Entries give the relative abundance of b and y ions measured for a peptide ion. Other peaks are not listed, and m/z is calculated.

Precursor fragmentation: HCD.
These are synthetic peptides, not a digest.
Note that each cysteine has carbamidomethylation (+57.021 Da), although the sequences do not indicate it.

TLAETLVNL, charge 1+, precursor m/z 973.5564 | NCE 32
mass=215.1390;height=970 "b2" / mass=246.1448;height=364 "y2" / mass=286.1761;height=606 "b3" / mass=345.2133;height=136 "y3" / mass=415.2187;height=1000 "b4" /
mass=458.2973;height=30 "y4" / mass=516.2664;height=849 "b5" / mass=629.3505;height=697 "b6" / mass=728.4189;height=212 "b7" / mass=842.4618;height=30 "b8"

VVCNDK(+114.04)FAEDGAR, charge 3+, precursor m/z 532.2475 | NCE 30
mass=175.1190;height=130 "y1" / mass=199.1441;height=280 "b2" / mass=303.1775;height=440 "y3" / mass=309.6457;height=40 "y6^2" / mass=359.1747;height=100 "b3" /
mass=418.2045;height=360 "y4" / mass=504.2489;height=140 "y8^2" / mass=547.2471;height=700 "y5" / mass=561.7623;height=60 "y9^2" / mass=618.2842;height=1000 "y6" /
mass=618.7838;height=120 "y10^2" / mass=698.7991;height=830 "y11^2" / mass=748.3334;height=170 "y12^2" / mass=765.3526;height=650 "y7" / mass=830.3825;height=70 "b6" /
mass=1007.4905;height=80 "y8" / mass=1122.5175;height=80 "y9" / mass=1236.5603;height=70 "y10"

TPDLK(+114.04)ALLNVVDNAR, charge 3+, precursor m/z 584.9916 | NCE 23
mass=199.1077;height=30 "b2" / mass=287.6508;height=30 "y5^2" / mass=314.1347;height=20 "b3" / mass=337.1850;height=40 "y6^2" / mass=360.1990;height=40 "y3" /
mass=394.2065;height=90 "y7^2" / mass=427.2425;height=60 "b7^2" / mass=450.7485;height=60 "y8^2" / mass=475.2259;height=300 "y4" / mass=483.7846;height=210 "b8^2" /
mass=507.2906;height=20 "y9^2" / mass=540.8060;height=240 "b9^2" / mass=542.8091;height=10 "y10^2" / mass=574.2944;height=1000 "y5" / mass=590.3402;height=560 "b10^2" /
mass=639.8745;height=80 "b11^2" / mass=663.8781;height=40 "y11^2" / mass=669.3566;height=30 "b5" / mass=673.3628;height=210 "y6" / mass=697.3879;height=20 "b12^2" /
mass=720.4201;height=20 "y12^2" / mass=740.3937;height=30 "b6" / mass=777.9335;height=60 "y13^2" / mass=787.4057;height=260 "y7" / mass=826.4600;height=10 "y14^2" /
mass=853.4778;height=90 "b7" / mass=900.4897;height=40 "y8" / mass=966.5618;height=90 "b8" / mass=1080.6047;height=30 "b9" / mass=1179.6732;height=10 "b10"

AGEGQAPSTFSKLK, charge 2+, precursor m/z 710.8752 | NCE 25
mass=147.1128;height=74 "y1" / mass=258.1085;height=74 "b3" / mass=260.1969;height=37 "y2" / mass=315.1299;height=74 "b4" / mass=443.1885;height=148 "b5" /
mass=475.3239;height=37 "y4" / mass=514.2256;height=222 "b6" / mass=582.3246;height=259 "y11^2" / mass=637.8224;height=37 "b13^2" / mass=646.8459;height=111 "y12^2" /
mass=675.3566;height=111 "y13^2" / mass=907.5247;height=1000 "y8" / mass=978.5618;height=444 "y9" / mass=1106.6205;height=37 "y10" / mass=1163.6418;height=74 "y11" /
mass=1274.6376;height=37 "b13"

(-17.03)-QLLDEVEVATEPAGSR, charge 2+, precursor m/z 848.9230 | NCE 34
mass=175.1190;height=110 "y1" / mass=225.1234;height=30 "b2" / mass=319.1725;height=50 "y3" / mass=338.2074;height=260 "b3" / mass=453.2344;height=590 "b4" /
mass=487.2623;height=890 "y5" / mass=582.2770;height=630 "b5" / mass=616.3049;height=220 "y6" / mass=681.3454;height=280 "b6" / mass=717.3526;height=450 "y7" /
mass=788.3897;height=1000 "y8" / mass=810.3880;height=140 "b7" / mass=887.4581;height=500 "y9" / mass=909.4564;height=20 "b8" / mass=1016.5007;height=840 "y10" /
mass=1115.5691;height=290 "y11" / mass=1244.6117;height=50 "y12" / mass=1359.6387;height=30 "y13"

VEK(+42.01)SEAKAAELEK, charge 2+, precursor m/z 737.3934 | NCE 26
mass=147.1128;height=120 "y1" / mass=276.1554;height=150 "y2" / mass=389.2395;height=180 "y3" / mass=399.2238;height=280 "b3" / mass=518.2820;height=40 "y4" /
mass=589.3192;height=40 "y5" / mass=623.3379;height=1000 "y11^2" / mass=660.3563;height=160 "y6" / mass=687.8592;height=380 "y12^2" / mass=788.4512;height=50 "y7" /
mass=859.4883;height=220 "y8" / mass=956.5048;height=30 "b9" / mass=988.5309;height=170 "y9" / mass=1075.5630;height=460 "y10" / mass=1085.5474;height=120 "b10" /
mass=1198.6313;height=70 "b11" / mass=1245.6685;height=170 "y11" / mass=1327.6740;height=120 "b12"

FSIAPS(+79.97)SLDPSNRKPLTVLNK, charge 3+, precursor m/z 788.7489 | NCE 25
mass=147.1128;height=40 "y1" / mass=235.1077;height=160 "b2" / mass=261.1557;height=30 "y2" / mass=348.1918;height=270 "b3" / mass=419.2289;height=390 "b4" /
mass=683.9119;height=770 "y12^2" / mass=741.4254;height=60 "y13^2" / mass=784.4927;height=50 "y7" / mass=790.8771;height=50 "b14^2" / mass=841.4834;height=60 "y15^2" /
mass=973.5090;height=1000 "y17^2" / mass=998.4230;height=150 "b9" / mass=1009.0275;height=410 "y18^2" / mass=1065.5696;height=120 "y19^2" / mass=1109.0856;height=80 "y20^2" /
mass=1109.5670;height=80 "b20^2" / mass=1366.8165;height=40 "y12"

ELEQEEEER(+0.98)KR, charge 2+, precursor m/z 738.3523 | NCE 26
mass=175.1190;height=310 "y1" / mass=243.1339;height=270 "b2" / mass=303.2139;height=580 "y2" / mass=372.1765;height=170 "b3" / mass=460.2990;height=210 "y3" /
mass=488.7383;height=20 "y7^2" / mass=500.2351;height=100 "b4" / mass=552.7676;height=540 "y8^2" / mass=589.3416;height=230 "y4" / mass=617.2889;height=1000 "y9^2" /
mass=629.2777;height=200 "b5" / mass=673.8309;height=340 "y10^2" / mass=718.3842;height=290 "y5" / mass=758.3203;height=130 "b6" / mass=847.4268;height=530 "y6" /
mass=887.3629;height=80 "b7" / mass=976.4694;height=450 "y7" / mass=1016.4055;height=120 "b8" / mass=1104.5280;height=260 "y8" / mass=1233.5706;height=190 "y9" /
mass=1301.5856;height=30 "b10"

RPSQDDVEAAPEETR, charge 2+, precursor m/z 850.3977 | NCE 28
mass=175.1190;height=303 "y1" / mass=254.1611;height=424 "b2" / mass=276.1666;height=1000 "y2" / mass=405.2092;height=273 "y3" / mass=469.2518;height=30 "b4" /
mass=584.2787;height=667 "b5" / mass=631.3046;height=151 "y5" / mass=699.3057;height=970 "b6" / mass=702.3417;height=91 "y6" / mass=773.3788;height=455 "y7" /
mass=798.3741;height=30 "b7" / mass=902.4214;height=91 "y8" / mass=927.4166;height=333 "b8" / mass=998.4537;height=151 "b9" / mass=1001.4898;height=879 "y9" /
mass=1069.4908;height=545 "b10" / mass=1116.5167;height=606 "y10" / mass=1231.5437;height=61 "y11" / mass=1295.5862;height=212 "b12" / mass=1424.6288;height=515 "b13" /
mass=1446.6343;height=303 "y13" / mass=1525.6765;height=121 "b14" / mass=1543.6870;height=212 "y14"

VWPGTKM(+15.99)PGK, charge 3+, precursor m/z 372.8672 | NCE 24
mass=147.1128;height=30 "y1" / mass=286.1550;height=140 "b2" / mass=301.1870;height=30 "y3" / mass=367.6969;height=30 "y7^2" / mass=416.2233;height=1000 "y8^2" /
mass=448.2224;height=10 "y4" / mass=509.2629;height=110 "y9^2" / mass=576.3174;height=10 "y5" / mass=677.3651;height=30 "y6" / mass=734.3865;height=70 "y7"

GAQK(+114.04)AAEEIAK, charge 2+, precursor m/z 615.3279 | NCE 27
mass=129.0659;height=150 "b2" / mass=147.1128;height=250 "y1" / mass=218.1499;height=440 "y2" / mass=257.1244;height=200 "b3" / mass=331.2340;height=170 "y3" /
mass=450.2145;height=20 "b8^2" / mass=460.2766;height=210 "y4" / mass=487.2693;height=190 "y8^2" / mass=499.2623;height=430 "b4" / mass=506.7565;height=10 "b9^2" /
mass=551.2986;height=720 "y9^2" / mass=570.2994;height=260 "b5" / mass=586.8171;height=480 "y10^2" / mass=589.3192;height=270 "y5" / mass=641.3365;height=110 "b6" /
mass=660.3563;height=600 "y6" / mass=731.3934;height=1000 "y7" / mass=770.3792;height=70 "b7" / mass=899.4218;height=70 "b8" / mass=973.5313;height=440 "y8" /
mass=1012.5058;height=120 "b9" / mass=1083.5430;height=90 "b10" / mass=1101.5898;height=30 "y9"

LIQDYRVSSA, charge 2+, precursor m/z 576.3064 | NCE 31
mass=177.0870;height=100 "y2" / mass=227.1754;height=260 "b2" / mass=264.1190;height=20 "y3" / mass=355.2340;height=50 "b3" / mass=395.2163;height=10 "b6^2" /
mass=463.2223;height=90 "y8^2" / mass=470.2609;height=20 "b4" / mass=519.2885;height=60 "y5" / mass=519.7643;height=40 "y9^2" / mass=682.3519;height=320 "y6" /
mass=789.4254;height=30 "b6" / mass=797.3788;height=390 "y7" / mass=888.4938;height=20 "b7" / mass=925.4374;height=1000 "y8" / mass=975.5258;height=40 "b8" /
mass=1038.5215;height=60 "y9"